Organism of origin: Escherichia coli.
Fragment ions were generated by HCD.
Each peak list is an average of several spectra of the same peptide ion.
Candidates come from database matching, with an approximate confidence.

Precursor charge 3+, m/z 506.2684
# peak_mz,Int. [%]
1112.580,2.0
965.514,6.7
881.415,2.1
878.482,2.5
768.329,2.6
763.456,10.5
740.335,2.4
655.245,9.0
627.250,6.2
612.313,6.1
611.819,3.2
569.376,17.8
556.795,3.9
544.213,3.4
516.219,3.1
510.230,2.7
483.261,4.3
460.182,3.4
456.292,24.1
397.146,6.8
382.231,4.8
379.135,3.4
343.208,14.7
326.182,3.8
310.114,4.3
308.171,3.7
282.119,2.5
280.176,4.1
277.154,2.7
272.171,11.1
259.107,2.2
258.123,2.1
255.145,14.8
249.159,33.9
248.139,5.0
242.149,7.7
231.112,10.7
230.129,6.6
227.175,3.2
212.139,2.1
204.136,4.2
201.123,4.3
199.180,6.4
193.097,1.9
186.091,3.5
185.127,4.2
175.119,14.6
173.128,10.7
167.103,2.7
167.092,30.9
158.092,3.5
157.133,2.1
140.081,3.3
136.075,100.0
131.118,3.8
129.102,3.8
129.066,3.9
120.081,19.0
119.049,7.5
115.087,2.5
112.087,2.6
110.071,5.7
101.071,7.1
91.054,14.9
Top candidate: YIQFSDH[+57.0215]IIAPR (confidence 99%)
Mods: carbamidomethylation on H7; Molecular formula: C70H105N19O19; Monoisotopic mass: 1515.7834 Da; Matched intensity: 71%; Bond coverage: 10 of 11; Organism: Escherichia coli; Stretches of unproven order: Y1-I2
Peak annotations:
imm Q 101.071
imm H 110.071
imm R-NH3 112.087
imm F 120.081
imm Y 136.075
int IA-CO 157.133
y1-NH3 158.092
y1 175.119
int IA 185.127
int II-CO 199.180
int II 227.175
int IQ 242.149
a2 249.159
y2-NH3 255.145
y2 272.171
b2 277.154
int H[+57.0215]I-CO 280.176
int DH[+57.0215]-CO 282.119
int H[+57.0215]I 308.171
int DH[+57.0215] 310.114
y3-NH3 326.182
y3 343.208
int SDH[+57.0215]-H2O 379.135
y6²⁺ 382.231
int SDH[+57.0215] 397.146
y4 456.292
y8²⁺ 483.261
int SDH[+57.0215]I 510.230
int FSDH[+57.0215] 544.213
y9²⁺ 556.795
y5 569.376
y10-H2O²⁺ 611.819
y10-NH3²⁺ 612.313
y6 763.456
y7 878.482
y8 965.514
y9 1112.580